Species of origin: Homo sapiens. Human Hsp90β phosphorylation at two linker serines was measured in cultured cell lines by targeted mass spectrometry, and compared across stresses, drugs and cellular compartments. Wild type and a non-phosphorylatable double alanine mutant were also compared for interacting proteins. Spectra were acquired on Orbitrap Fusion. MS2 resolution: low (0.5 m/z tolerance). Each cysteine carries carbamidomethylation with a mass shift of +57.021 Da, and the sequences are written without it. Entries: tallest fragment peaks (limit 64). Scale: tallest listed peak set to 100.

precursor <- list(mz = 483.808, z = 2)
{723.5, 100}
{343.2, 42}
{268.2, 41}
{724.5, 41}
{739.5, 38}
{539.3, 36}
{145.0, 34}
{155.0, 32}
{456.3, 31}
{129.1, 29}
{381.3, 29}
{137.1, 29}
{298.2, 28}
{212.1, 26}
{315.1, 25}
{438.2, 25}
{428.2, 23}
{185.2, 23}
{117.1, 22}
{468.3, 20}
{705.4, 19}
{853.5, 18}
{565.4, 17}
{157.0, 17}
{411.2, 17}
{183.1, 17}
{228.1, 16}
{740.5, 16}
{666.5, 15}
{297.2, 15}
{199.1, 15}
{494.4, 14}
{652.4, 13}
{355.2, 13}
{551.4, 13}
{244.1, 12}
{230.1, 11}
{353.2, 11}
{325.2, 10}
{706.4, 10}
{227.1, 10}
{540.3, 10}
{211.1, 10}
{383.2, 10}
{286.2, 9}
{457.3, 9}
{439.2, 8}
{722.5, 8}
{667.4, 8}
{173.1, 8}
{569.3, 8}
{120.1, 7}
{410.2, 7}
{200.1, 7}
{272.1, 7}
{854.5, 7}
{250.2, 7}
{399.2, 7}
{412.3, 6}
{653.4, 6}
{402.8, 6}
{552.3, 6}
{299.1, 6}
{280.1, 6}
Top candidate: SGVGTALLLK(+8) [99%]
Modified residues: a heavy SILAC label on K10
Chemical formula: C37[13C]6H79N9[15N]2O13
Source protein: Transferrin receptor protein 1 (TFRC, P02786)
Residues: 419-428
Species: Homo sapiens
Observed mass: 965.601 Da
Peak assignments: a2 = 117.1 | y1-H2O = 137.1 | b2 = 145.0 | y1 = 155.0 | b3 = 244.1 | y2-H2O = 250.2 | y2 = 268.2 | y3 = 381.3 | y8-H2O²⁺ = 402.8 | y4 = 494.4 | y5 = 565.4 | b7-NH3 = 569.3 | y6 = 666.5 | y6 M+1 = 667.4 | y7-H2O = 705.4 | y7 = 723.5 | y7 M+1 = 724.5